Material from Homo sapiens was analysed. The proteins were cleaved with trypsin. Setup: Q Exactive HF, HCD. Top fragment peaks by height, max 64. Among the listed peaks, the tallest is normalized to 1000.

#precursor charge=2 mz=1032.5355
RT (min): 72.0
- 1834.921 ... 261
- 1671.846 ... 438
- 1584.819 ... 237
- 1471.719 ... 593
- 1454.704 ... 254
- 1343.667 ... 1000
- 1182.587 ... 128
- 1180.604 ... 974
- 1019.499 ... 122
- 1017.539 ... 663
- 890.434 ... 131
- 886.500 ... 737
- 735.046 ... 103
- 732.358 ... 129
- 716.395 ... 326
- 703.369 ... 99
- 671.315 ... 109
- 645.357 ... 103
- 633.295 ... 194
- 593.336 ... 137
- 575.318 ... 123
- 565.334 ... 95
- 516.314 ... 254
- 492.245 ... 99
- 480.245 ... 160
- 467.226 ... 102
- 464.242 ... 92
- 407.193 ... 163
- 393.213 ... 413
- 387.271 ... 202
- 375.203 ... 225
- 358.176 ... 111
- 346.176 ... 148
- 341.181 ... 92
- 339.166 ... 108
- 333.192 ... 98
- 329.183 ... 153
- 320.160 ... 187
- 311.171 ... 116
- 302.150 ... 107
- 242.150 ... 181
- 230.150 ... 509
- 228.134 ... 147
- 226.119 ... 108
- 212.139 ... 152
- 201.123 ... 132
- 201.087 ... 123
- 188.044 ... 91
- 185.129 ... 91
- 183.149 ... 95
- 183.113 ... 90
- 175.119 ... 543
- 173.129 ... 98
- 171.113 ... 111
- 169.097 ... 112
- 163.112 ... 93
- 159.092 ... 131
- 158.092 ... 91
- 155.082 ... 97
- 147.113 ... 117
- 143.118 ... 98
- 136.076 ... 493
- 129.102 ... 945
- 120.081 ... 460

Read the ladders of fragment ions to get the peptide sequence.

With m/z 1032.5355 and charge 2+, the precursor has a neutral mass of 2063.056 Da.

y ladder, starting at 19.018 for water plus a proton, read from the C-terminus:
y1 175.119: +156.101 = R
y3 387.271: +212.152 = a gap (could be L/I + V, in either order)
y4 516.314: +129.043 = E
y5 645.357: +129.043 = E
y6 716.395: +71.038 = A
y8 886.500: +170.105 = a gap (could be A + V, or G + L/I, in either order)
y9 1017.539: +131.039 = M
y10 1180.604: +163.065 = Y
y11 1343.667: +163.063 = Y
y12 1471.719: +128.052 = Q
y13 1584.819: +113.100 = L/I
y14 1671.846: +87.027 = S
y15 1834.921: +163.075 = Y
Step from the final y ion to the whole peptide (MH+): 229.14 = a gap (could be K + T, in either order)

b series, N-terminal residue first, counted from a proton (1.007):
b2 230.150: +229.143 = a gap (could be K + T, in either order)
b3 393.213: +163.063 = Y
b4 480.245: +87.032 = S

What the steps support is [gap 229.143]YSLQYYM[gap 170.105]AEE[gap 212.152]R; they leave the rest open. Leu and Ile weigh the same, so both are written L.

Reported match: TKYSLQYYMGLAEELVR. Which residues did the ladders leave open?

229.143: TK, 229.143 by calculation
170.105: GL, 170.106 by calculation
212.152: LV, 212.152 by calculation
The peptide's calculated mass is 2063.040 Da.

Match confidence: secure, 99%
Interpreted peaks:
- 1343.667: y11
- 1180.604: y10
- 886.500: y8
- 1017.539: y9
- 1471.719: y12
- 175.119: y1
- 230.150: b2
- 136.076: imm Y
- 1671.846: y14
- 393.213: b3
- 716.395: y6
- 1834.921: y15
- 1454.704: y12-17
- 516.314: y4
- 1584.819: y13
- 375.203: b3-18
- 387.271: y3
- 242.150: int. LQ
- 480.245: b4
- 329.183: int. SLQ
- 212.139: b2-18
- 201.123: int. SL
- 575.318: b5-18
- 201.087: int. AE
- 311.171: int. SLQ-18
- 171.113: int. GL
- 645.357: y5
- 492.245: int. YSLQ
- 143.118: int. GL-28
- 173.129: int. SL-28
- 158.092: y1-17
- 185.129: int. LA
- 183.113: int. SL-18